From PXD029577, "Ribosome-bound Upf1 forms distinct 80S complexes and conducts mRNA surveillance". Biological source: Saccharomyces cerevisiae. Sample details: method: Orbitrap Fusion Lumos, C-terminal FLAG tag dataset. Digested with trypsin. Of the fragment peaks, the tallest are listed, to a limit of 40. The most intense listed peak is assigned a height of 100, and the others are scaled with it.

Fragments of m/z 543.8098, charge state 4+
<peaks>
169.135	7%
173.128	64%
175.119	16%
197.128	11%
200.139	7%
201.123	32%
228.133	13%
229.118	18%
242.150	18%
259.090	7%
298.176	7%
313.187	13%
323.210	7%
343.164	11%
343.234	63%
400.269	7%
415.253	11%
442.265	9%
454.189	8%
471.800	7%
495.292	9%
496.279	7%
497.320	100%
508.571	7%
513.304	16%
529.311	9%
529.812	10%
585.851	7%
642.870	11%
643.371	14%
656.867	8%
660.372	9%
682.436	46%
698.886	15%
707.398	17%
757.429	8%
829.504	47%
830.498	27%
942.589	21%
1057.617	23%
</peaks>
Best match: TVLQAFVENLDIFGKPPKR - secure, 99%
PTMs: none
Formula: C101H162N26O27
Calculated monoisotopic mass: 2171.2103 Da
Precursor mass error: -0.1 ppm
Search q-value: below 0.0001
Protein match: Sulfite reductase [NADPH] flavoprotein component (MET10, P39692)
Organism: Saccharomyces cerevisiae
Order not shown by the fragments: T1-V2, L3-Q4, G14-K15, P17-K18
Identified fragments: a2 at 173.128, y1 at 175.119, int. NL-CO at 200.139, b2 at 201.123, int. NL at 228.133, int. VE at 229.118, int. LQ at 242.150, int. LQA at 313.187, int. KPP at 323.210, int. VEN at 343.164, y3 at 400.269, y7(2+) at 415.253, b4 at 442.265, y8(2+) at 471.800, b5-H2O at 495.292, b5-NH3 at 496.279, y4 at 497.320, b5 at 513.304, y9(2+) at 529.311, y9(2+) M+1 at 529.812, y10(2+) at 585.851, y11(2+) at 642.870, y11(2+) M+1 at 643.371, b6 at 660.372, y6 at 682.436, y12-NH3(2+) at 698.886, y12(2+) at 707.398, y7 at 829.504, y8 at 942.589, y9 at 1057.617